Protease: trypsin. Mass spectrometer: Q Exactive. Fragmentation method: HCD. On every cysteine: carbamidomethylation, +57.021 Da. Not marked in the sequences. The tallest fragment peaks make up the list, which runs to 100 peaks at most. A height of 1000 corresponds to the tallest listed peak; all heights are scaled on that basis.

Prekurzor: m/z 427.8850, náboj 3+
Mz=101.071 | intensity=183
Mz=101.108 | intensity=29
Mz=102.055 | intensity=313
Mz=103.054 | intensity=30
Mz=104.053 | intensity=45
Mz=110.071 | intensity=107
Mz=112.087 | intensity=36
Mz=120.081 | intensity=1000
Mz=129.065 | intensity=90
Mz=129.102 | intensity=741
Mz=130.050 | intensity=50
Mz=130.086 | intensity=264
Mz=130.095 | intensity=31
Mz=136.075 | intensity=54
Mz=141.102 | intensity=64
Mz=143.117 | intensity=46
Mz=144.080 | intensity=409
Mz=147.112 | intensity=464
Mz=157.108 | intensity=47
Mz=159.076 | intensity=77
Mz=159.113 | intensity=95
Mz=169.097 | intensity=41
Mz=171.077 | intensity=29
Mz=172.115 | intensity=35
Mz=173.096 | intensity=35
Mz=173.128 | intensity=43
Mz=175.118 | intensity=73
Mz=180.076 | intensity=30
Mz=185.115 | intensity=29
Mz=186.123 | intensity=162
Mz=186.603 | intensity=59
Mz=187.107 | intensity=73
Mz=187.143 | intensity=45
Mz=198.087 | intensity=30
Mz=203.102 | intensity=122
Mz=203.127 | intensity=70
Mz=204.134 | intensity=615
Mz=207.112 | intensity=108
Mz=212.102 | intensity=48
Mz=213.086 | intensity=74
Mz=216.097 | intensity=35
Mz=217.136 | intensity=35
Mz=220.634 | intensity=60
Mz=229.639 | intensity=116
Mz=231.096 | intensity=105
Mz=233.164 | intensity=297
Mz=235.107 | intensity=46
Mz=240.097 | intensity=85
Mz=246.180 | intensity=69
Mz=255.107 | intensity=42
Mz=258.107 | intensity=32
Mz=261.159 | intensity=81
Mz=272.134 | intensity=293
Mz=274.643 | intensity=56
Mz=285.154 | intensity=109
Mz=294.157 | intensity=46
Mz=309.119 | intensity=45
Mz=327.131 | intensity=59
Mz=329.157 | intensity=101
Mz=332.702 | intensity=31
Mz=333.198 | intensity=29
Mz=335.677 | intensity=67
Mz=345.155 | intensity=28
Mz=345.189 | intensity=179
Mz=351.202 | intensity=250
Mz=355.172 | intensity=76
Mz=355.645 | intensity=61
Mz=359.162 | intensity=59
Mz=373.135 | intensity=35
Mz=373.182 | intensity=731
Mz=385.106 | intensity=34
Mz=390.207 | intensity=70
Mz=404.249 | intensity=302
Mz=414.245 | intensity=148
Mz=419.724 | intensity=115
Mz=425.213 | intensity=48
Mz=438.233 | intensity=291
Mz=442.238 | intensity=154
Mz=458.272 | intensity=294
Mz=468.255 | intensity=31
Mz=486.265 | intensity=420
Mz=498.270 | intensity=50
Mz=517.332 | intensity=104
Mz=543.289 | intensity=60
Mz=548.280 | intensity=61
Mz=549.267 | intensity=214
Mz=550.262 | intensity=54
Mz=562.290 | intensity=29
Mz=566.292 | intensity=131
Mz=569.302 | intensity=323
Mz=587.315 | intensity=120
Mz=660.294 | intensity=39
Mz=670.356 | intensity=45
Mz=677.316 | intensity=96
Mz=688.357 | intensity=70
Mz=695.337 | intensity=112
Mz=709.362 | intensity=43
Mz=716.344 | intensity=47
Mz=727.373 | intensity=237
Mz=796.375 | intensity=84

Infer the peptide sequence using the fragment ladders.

Precursor (3+) at m/z 427.8850: neutral mass 1280.633 Da.

y fragments, read from the C-terminus, starting with one water and one proton (19.018):
y1 147.112: +128.094 = K
y2 204.134: +57.022 = G
y3 351.202: +147.068 = F
y4 438.233: +87.031 = S
y5 566.292: +128.059 = Q
y6 695.337: +129.045 = E
y7 796.375: +101.038 = T
End of the y ladder to MH+: 485.27 = an open gap

b ladder, starting at 1.007 for a proton, read from the N-terminus:
b2 272.134: +271.127 = a gap consistent with D + R
b3 373.182: +101.048 = T
b4 486.265: +113.083 = L/I
b5 587.315: +101.050 = T

That gives (271.127 Da)TLTEQSFGK; these steps do not settle the rest. L stands for leucine or isoleucine, which have the same mass.

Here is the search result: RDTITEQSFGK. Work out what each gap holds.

The gap of 271.127 is RD, calculated 271.128.
Total: 1280.636 Da calculated, 1280.633 Da from the precursor.

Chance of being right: 0.99
Marked peaks:
- 101.071: imm Q
- 101.108: imm K
- 102.055: imm E
- 112.087: imm R-NH3
- 120.081: imm F
- 129.102: y1-H2O
- 130.086: y1-NH3
- 147.112: y1
- 187.107: y2-NH3
- 198.087: int. QS-H2O
- 203.102: int. TE-CO
- 204.134: y2
- 207.112: int. SF-CO
- 213.086: int. TE-H2O
- 216.097: int. QS
- 231.096: int. TE
- 235.107: int. SF
- 240.097: int. EQ-H2O
- 255.107: b2-NH3
- 258.107: int. EQ
- 272.134: b2
- 274.643: y5-H2O^2
- 285.154: b5-H2O^2
- 294.157: b5^2
- 345.189: a3
- 351.202: y3
- 355.172: b3-H2O
- 373.182: b3
- 438.233: y4
- 458.272: a4
- 468.255: b4-H2O
- 486.265: b4
- 548.280: y5-H2O
- 549.267: y5-NH3
- 566.292: y5
- 569.302: b5-H2O
- 587.315: b5
- 695.337: y6
- 796.375: y7
Probably co-isolated: KGTAFGFK, charge 2, m/z 428.24; its peaks: b2 186.123, y4 498.270, y6 670.356, b7 709.362, y7 727.373